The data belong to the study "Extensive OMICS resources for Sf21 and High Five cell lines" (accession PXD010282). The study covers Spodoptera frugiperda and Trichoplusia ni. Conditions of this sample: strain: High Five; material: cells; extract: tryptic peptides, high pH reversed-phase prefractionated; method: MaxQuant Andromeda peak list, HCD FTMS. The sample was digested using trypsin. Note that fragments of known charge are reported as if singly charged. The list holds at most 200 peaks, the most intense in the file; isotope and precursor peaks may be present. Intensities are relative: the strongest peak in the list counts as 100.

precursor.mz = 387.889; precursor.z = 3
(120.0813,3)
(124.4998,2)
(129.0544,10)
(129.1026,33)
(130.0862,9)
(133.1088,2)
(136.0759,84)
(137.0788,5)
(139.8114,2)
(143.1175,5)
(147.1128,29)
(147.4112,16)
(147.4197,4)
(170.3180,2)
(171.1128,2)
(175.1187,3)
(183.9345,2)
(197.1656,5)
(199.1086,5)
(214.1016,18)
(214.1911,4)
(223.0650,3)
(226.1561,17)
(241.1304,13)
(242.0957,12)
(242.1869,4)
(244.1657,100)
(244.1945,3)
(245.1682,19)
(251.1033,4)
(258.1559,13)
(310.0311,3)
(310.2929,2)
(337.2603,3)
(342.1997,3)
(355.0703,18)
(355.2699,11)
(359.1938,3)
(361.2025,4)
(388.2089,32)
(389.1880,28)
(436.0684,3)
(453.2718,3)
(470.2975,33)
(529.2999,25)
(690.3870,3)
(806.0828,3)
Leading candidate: KLIDYGLDPK, probability 99%
Modifications: none; Molecular formula: C54H88N12O16; Monoisotopic mass: 1160.6441 Da; Share of listed intensity explained: 64%; Backbone bonds with an ion: 8 of 9; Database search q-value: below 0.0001
Peaks accounted for: 129.10 -> y1-H2O, 130.09 -> y1-NH3, 136.08 -> imm(Y), 137.08 -> imm(Y) M+1, 143.12 -> internal-GL-CO, 147.11 -> y1, 171.11 -> internal-GL, 214.19 -> a2, 226.16 -> y2-H2O, 242.19 -> b2, 244.17 -> y2, 245.17 -> y2 M+1, 337.26 -> b3-H2O, 355.27 -> b3, 359.19 -> y3, 453.27 -> b4-NH3, 470.30 -> b4, 529.30 -> y5, 690.39 -> b6